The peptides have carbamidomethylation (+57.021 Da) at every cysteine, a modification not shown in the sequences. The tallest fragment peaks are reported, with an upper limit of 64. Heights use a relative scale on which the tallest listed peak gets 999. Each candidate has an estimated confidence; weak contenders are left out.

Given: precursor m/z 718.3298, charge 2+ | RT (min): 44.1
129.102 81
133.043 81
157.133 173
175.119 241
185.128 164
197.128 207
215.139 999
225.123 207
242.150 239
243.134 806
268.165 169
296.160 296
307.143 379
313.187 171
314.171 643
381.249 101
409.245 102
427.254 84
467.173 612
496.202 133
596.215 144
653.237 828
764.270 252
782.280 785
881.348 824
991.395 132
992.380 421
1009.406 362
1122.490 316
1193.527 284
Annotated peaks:
  307.14 y2 +CK
  467.17 y3 +C
  596.22 y4 +E
  653.24 y5 +G
  782.28 y6 +E
  881.35 y7 +V
  1009.41 y8 +Q
  1122.49 y9 +L
  1193.53 y10 +A
  243.13 b2 +EL
  314.17 b3 +A
  427.25 b4 +L
  129.10 y1-18
  764.27 y6-18
  991.40 y8-18
  992.38 y8-17
  496.20 y8-18^2
  225.12 b2-18
  296.16 b3-18
  409.25 b4-18
  215.14 a2
  157.13 internal-LA-28
  185.13 internal-LA
  242.15 internal-LQ
  313.19 internal-ALQ
  133.04 C(cam) immonium
Likeliest peptide: ELALQVEGECCK, 99%
Chemical formula: C58H98N16O22S2
Calculated mass: 1434.6483 Da
Matched intensity: 93%
Species: Homo sapiens
Precursor neutral mass: 1434.645 Da
Residues whose order the peaks leave open: E1-L2, C11-K12

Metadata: The sample analysed here came from Homo sapiens. Conditions of this sample: clinical group: histologically normal; time: adult; material: testis; extract: basic reversed-phase peptide fractionation; method: basic reversed-phase fractionation, LTQ Orbitrap Elite; fraction: 20. The protein sample was treated with trypsin for digestion. Fragmentation was done with HCD.